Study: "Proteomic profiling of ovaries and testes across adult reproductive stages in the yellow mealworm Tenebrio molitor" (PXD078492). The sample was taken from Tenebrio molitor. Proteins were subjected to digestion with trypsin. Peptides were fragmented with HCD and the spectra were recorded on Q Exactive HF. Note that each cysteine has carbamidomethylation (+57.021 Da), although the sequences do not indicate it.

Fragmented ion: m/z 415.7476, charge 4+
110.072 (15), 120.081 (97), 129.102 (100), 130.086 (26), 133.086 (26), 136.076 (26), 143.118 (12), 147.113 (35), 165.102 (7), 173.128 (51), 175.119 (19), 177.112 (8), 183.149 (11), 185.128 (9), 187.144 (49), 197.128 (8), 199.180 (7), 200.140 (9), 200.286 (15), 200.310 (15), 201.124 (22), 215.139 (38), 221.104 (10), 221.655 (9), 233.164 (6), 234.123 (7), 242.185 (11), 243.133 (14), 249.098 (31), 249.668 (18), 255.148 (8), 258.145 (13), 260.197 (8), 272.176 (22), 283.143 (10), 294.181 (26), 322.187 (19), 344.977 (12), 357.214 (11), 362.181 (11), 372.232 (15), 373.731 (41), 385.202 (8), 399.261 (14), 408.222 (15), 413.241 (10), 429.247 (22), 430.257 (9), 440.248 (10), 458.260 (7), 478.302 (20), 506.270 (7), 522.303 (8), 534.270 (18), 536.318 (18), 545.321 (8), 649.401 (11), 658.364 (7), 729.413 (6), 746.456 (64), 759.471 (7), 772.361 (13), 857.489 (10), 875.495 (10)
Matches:
1. IKDLTTLEPLKNFK (very strong)
PTMs: none
Chemical formula: C77H130N18O22
Precursor error: +0.4 ppm
Share of listed intensity explained: 42%
Bond coverage: 10 of 13
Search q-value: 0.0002
Neutral mass: 1658.961 Da
Order not fixed by the main ion series: I1-K2, L4-T5, T6-L7
Identified fragments: 120.08 = immonium F, 129.10 = y1-H2O, 130.09 = y1-NH3, 147.11 = y1, 242.19 = b2, 294.18 = y2, 357.21 = b3, 373.73 = y6 2+, 408.22 = y3, 429.25 = y7-H2O 2+, 458.26 = int. KDLT, 536.32 = y4, 545.32 = y9 2+, 649.40 = y5, 746.46 = y6, 857.49 = y7-H2O, 875.50 = y7